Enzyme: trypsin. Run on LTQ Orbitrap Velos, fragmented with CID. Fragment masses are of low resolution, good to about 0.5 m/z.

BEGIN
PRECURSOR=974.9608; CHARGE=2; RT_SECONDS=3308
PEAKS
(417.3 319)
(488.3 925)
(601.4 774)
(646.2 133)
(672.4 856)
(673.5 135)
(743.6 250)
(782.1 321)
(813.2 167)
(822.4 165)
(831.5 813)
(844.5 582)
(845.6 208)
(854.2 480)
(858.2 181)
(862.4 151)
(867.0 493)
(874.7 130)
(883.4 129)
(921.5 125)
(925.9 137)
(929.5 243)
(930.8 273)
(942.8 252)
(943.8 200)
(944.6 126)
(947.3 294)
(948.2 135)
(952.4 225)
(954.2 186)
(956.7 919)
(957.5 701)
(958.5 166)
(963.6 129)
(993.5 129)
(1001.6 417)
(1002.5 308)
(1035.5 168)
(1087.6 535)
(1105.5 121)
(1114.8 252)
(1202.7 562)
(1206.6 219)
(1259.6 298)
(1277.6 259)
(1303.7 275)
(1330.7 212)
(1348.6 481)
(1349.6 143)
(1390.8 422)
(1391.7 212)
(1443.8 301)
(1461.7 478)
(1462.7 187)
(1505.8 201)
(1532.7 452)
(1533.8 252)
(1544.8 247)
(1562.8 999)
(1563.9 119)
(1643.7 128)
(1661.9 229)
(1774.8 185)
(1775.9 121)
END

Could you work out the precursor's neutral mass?
It is 1947.907 Da, since (m/z − 1.00728) × 2 gives that value.

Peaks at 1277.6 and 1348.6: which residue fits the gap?
The peaks are 71.0 apart, matching alanine (A) with residue mass 71.0.

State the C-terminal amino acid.
Arginine, symbol R.

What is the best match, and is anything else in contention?
DTAVGDSTDDQTAALAELR (0.99)

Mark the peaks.
417.3 = y3; 488.3 = y4; 601.4 = y5; 672.4 = y6; 743.6 = y7; 844.5 = y8; 1087.6 = y10; 1202.7 = y11; 1303.7 = y12; 1390.8 = y13; 1505.8 = y14; 1562.8 = y15; 782.1 = y15^2; 1661.9 = y16; 831.5 = y16^2; 867.0 = y17^2; 646.2 = b7; 862.4 = b9; 1105.5 = b11; 1206.6 = b12; 1277.6 = b13; 1348.6 = b14; 1461.7 = b15; 1532.7 = b16; 1774.8 = b18; 1544.8 = y15-H2O; 1259.6 = b13-H2O; 1643.7 = b17-H2O; 673.5 = y6 isotope; 845.6 = y8 isotope; 1349.6 = b14 isotope; 1391.7 = y13 isotope; 1462.7 = b15 isotope; 1533.8 = b16 isotope; 1563.9 = y15 isotope; 1775.9 = b18 isotope

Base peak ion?
m/z 1562.8: y15, the last 15 residues (GDSTDDQTAALAELR), charge 1+.

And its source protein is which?
Permease (FQA18_15865, A0A558G7H1), residues 257 to 275 (shared; other genes: 2).